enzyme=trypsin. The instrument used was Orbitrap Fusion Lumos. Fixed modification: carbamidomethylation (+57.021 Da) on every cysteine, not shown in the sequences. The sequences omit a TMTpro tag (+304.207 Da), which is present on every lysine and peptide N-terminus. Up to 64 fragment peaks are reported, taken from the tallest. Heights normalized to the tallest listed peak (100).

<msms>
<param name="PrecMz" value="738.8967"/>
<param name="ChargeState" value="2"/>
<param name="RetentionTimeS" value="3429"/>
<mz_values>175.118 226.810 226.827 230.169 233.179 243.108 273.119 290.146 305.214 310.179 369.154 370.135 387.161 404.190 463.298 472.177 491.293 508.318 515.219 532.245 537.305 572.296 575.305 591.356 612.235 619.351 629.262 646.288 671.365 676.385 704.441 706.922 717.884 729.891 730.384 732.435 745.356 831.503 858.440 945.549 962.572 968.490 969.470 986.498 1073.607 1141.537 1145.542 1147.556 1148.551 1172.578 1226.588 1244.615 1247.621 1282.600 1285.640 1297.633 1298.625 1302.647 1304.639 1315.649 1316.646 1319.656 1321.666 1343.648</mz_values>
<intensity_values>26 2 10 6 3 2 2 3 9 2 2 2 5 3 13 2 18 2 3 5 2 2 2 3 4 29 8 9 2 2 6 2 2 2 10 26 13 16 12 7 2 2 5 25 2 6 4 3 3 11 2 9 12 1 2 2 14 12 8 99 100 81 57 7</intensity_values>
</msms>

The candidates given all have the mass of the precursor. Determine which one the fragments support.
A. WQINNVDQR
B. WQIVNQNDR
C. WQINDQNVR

WQIVNQNDR, choice B. Series b and y, matched ions: 7 for A, 14 for B and 7 for C.

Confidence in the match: firm, 99%
Fragment annotation:
ion	m/z
y1	175.12
y2-17	273.12
y2	290.15
tag ion	305.21
y3-17	387.16
y3	404.19
a1	463.30
internal-NQND	472.18
b1	491.29
y4-17	515.22
y4	532.25
a2	591.36
b2	619.35
y5-17	629.26
y5	646.29
a3	704.44
prec-18^2	729.89
prec-17^2	730.38
b3	732.44
y6	745.36
b4	831.50
y7	858.44
b5	945.55
y8-18	968.49
y8-17	969.47
y8	986.50
b6	1073.61
b8-17	1285.64